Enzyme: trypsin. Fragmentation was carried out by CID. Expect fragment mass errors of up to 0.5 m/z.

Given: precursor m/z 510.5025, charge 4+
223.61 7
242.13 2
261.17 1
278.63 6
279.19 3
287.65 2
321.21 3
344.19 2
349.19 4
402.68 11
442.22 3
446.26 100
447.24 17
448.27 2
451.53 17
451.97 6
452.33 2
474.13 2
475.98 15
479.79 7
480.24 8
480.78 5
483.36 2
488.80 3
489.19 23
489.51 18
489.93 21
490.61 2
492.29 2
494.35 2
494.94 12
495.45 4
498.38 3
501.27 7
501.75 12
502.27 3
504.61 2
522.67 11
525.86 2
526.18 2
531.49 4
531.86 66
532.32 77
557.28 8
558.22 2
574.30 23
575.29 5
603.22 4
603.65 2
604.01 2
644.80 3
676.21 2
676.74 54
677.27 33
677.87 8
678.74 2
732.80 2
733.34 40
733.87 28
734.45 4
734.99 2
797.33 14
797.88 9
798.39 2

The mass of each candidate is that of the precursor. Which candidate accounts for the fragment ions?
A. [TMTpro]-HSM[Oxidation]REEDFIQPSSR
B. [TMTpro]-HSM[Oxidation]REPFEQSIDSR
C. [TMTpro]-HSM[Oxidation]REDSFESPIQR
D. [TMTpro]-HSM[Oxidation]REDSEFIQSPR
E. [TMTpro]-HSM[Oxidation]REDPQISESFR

Option A. Count of matched b and y ions: 21 for A, 10 for B, 7 for C, 7 for D and 8 for E.

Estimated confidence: 0.99
Ions assigned: {"y3+": 349.19, "b7+++": 402.68, "b1+": 442.22, "y4+": 446.26, "y4+ isotope": 447.24, "b9+++": 489.51, "a2+": 501.27, "b10+++": 532.32, "y5-NH3+": 557.28, "y5-NH3+ isotope": 558.22, "y5+": 574.30, "y5+ isotope": 575.29, "b7++": 603.22, "b3+": 676.21, "b8++": 676.74, "b9++": 733.34, "b10++": 797.33}